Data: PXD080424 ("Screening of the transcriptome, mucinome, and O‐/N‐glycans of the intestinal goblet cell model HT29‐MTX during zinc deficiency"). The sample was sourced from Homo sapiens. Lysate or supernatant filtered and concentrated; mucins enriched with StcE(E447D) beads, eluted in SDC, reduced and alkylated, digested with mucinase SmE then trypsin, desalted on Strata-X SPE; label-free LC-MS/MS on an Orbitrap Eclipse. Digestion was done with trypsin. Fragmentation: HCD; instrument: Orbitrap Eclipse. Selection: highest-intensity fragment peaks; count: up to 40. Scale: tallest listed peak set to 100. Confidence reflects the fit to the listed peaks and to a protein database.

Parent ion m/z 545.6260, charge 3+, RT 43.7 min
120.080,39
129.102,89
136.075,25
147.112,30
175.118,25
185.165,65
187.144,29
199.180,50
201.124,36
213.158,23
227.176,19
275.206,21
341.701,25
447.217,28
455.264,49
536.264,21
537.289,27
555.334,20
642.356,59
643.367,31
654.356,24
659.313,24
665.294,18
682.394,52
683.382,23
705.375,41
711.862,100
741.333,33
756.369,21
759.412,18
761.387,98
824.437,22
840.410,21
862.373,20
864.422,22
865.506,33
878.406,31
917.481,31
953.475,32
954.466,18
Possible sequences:
#1 IVYREYEPYFKK (confidence 0.99)
PTMs: none; Chemical formula: C80H115N17O20; Theoretical neutral mass: 1633.8504 Da; Precursor mass error: +3.5 ppm; Share of listed intensity explained: 47%; Bond coverage: 6 of 11; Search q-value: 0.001; Protein match: Coagulation factor V (F5, P12259); Position in protein: 64-75; Species: Homo sapiens; Residues the ladder does not order: Y3-Y6, P8-F10
Fragment assignments: 711.86 = y10²⁺, 761.39 = y11²⁺, 129.10 = y1-H2O, 185.17 = a2, 682.39 = y5, 120.08 = imm(F), 953.48 = b7, 643.37 = b5-H2O, 147.11 = y1, 341.70 = y5²⁺, 136.08 = imm(Y), 213.16 = b2, 824.44 = b6, 275.21 = y2